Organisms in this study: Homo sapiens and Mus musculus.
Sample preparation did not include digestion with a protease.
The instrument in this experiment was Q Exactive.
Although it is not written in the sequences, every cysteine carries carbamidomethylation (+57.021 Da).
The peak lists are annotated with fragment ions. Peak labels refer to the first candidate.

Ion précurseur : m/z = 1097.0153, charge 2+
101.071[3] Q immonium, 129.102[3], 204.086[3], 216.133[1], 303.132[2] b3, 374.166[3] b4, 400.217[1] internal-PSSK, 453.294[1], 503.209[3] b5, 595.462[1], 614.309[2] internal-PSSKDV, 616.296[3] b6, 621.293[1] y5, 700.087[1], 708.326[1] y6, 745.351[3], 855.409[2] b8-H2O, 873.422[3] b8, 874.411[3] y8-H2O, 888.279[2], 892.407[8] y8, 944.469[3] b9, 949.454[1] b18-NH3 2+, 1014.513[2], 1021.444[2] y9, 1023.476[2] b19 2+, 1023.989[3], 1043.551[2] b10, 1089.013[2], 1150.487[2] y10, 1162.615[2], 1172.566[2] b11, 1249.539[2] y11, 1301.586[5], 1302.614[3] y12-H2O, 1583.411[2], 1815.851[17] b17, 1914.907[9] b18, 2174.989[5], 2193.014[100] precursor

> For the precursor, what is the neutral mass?
That works out to 2192.016 Da: (m/z − 1.00728) × 2.

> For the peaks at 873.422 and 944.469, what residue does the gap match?
The step is 71.047; alanine (A) has residue mass 71.037 and matches it.

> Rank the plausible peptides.
SSQAELKEAVEEPSSKDVME 99%

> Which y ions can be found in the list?
y5, y6, y8, y9, y10 and y11.

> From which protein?
Chromogranin-A (CHGA, P10645, Homo sapiens), residues 112 to 131.

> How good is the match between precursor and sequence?
Calculated m/z 1097.0150 implies an error of +0.3 ppm.

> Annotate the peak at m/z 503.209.
The annotation at m/z 503.209 is b5, which stands for the first 5 residues (SSQAE), charge 1+.